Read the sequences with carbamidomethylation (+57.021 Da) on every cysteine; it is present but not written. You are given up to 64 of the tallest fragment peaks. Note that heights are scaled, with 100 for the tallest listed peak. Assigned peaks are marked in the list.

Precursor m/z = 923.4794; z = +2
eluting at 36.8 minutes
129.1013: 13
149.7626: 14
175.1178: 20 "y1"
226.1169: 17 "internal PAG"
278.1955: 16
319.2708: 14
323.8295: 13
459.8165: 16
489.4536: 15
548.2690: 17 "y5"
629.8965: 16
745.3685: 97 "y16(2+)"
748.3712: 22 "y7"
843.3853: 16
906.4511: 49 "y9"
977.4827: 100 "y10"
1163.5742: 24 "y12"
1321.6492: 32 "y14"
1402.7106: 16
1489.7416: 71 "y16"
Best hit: VLGSPAGTSVASASIGCGVR
Match probability: 90%
Lower-ranked matches: none
Error: +1.5 ppm; Backbone bonds with an ion: 8 of 19; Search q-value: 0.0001; Source protein: CCR4-Not complex component, Not1 protein (TGGT1_291140, S7UQ42)

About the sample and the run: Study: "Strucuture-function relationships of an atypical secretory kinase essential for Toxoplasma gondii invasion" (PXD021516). The sample was sourced from Toxoplasma gondii GT1. Cleaved with trypsin. Analysis was carried out on Q Exactive Plus.